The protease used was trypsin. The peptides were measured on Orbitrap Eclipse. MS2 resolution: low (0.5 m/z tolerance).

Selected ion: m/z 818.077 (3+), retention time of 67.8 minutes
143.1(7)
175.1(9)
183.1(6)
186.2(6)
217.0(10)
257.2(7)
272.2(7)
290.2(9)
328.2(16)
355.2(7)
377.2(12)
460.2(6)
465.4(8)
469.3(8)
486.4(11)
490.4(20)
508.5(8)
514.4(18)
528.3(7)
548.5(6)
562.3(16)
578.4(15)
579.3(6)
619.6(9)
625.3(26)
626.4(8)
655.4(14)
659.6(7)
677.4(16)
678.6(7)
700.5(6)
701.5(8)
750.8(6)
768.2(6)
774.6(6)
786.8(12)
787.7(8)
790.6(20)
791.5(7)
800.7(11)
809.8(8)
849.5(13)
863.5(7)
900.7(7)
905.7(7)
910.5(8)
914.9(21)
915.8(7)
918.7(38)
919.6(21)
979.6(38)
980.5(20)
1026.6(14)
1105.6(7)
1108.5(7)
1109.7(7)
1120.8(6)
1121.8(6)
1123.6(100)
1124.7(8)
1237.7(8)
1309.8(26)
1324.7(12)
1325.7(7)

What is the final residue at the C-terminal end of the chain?
It is arginine (R).

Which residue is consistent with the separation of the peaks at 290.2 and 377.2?
Taking the difference yields 87.0, in agreement with serine (S), residue mass 87.0.

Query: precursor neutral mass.
2451.209 Da, found by subtracting 1.00728 from the m/z and multiplying the difference by 3.

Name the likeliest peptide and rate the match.
EVVHIVLQPLSEEPTRPC(+47.98)SDR 90%

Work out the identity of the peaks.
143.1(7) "?"
175.1(9) "y1"
183.1(6) "?"
186.2(6) "?"
217.0(10) "?"
257.2(7) "?"
272.2(7) "y2-H2O"
290.2(9) "y2"
328.2(16) "b3"
355.2(7) "?"
377.2(12) "y3"
460.2(6) "?"
465.4(8) "b4"
469.3(8) "?"
486.4(11) "?"
490.4(20) "y8^2+"
508.5(8) "b9^2+"
514.4(18) "?"
528.3(7) "y4"
548.5(6) "?"
562.3(16) "?"
578.4(15) "b5"
579.3(6) "b5 iso1"
619.6(9) "y10^2+"
625.3(26) "y5"
626.4(8) "y5 iso1"
655.4(14) "?"
659.6(7) "?"
677.4(16) "b6"
678.6(7) "?"
700.5(6) "?"
701.5(8) "?"
750.8(6) "?"
768.2(6) "?"
774.6(6) "?"
786.8(12) "?"
787.7(8) "?"
790.6(20) "b7"
791.5(7) "b7 iso1"
800.7(11) "?"
809.8(8) "?"
849.5(13) "?"
863.5(7) "?"
900.7(7) "?"
905.7(7) "b16-H2O^2+"
910.5(8) "?"
914.9(21) "b16^2+"
915.8(7) "?"
918.7(38) "b8"
919.6(21) "b8 iso1"
979.6(38) "y8"
980.5(20) "y8 iso1"
1026.6(14) "?"
1105.6(7) "?"
1108.5(7) "y9"
1109.7(7) "?"
1120.8(6) "?"
1121.8(6) "?"
1123.6(100) "?"
1124.7(8) "?"
1237.7(8) "y10"
1309.8(26) "?"
1324.7(12) "y11"
1325.7(7) "y11 iso1"

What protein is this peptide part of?
MSP (Major sperm protein) domain-containing protein (TGME49_318160, A0A125YLG8), residues 65 to 85.

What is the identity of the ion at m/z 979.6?
m/z 979.6 = y8; the last 8 residues (PTRPCSDR), charge 1+.